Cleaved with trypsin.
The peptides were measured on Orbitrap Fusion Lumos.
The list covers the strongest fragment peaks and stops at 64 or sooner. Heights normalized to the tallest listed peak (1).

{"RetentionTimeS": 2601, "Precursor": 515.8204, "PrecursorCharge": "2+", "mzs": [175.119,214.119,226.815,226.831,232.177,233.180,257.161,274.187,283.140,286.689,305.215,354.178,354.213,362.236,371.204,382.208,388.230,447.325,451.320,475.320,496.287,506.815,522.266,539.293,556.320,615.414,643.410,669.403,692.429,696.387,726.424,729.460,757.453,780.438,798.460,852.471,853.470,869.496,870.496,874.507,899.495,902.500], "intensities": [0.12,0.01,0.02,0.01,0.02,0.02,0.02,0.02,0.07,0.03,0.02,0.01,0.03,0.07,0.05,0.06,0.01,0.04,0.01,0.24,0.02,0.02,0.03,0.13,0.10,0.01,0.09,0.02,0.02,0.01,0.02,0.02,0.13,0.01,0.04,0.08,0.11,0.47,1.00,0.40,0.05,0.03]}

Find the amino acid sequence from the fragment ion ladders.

The precursor has m/z 515.8204 and charge 2+, which gives a neutral mass of 1029.626 Da.

y ladder, starting at 19.018 for water plus a proton, read from the C-terminus:
y1 175.119: +156.101 = R
y2 274.187: +99.068 = V
y3 388.230: +114.043 = N
y5 556.320: +168.090 = a gap that fits A + P (order open)
y6 669.403: +113.083 = L/I
End of the y ladder to MH+: 361.23 = G with the terminal +304.21

The b-ion series, read from the N-terminus, with a start of 1.007 (one proton):
b1 362.236: +361.229 = G with the terminal +304.21
b2 475.320: +113.084 = L/I
b4 643.410: +168.090 = a gap that fits A + P (order open)
b5 757.453: +114.043 = N
The whole peptide (MH+ - H2O) lies 255.17 above the last b ion, matching a gap that fits R + V (order open)

Sequence with mass gaps: (tmtpro)-GL<gap 168.090>NVR. L stands for leucine or isoleucine, which have the same mass.

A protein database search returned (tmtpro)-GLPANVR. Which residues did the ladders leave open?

168.090: PA, 168.090 by calculation
The peptide's calculated mass is 1029.626 Da.

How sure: 99%
Labelled peaks:
* 175.119 = y1
* 274.187 = y2
* 388.230 = y3
* 556.320 = y5
* 669.403 = y6
* 362.236 = b1
* 475.320 = b2
* 643.410 = b4
* 757.453 = b5
* 257.161 = y2-NH3
* 371.204 = y3-NH3
* 539.293 = y5-NH3
* 447.325 = a2
* 615.414 = a4
* 729.460 = a5
* 506.815 = p-H2O^2
* 283.140 = int. PAN
* 382.208 = int. PANV
* 305.215 = tag ion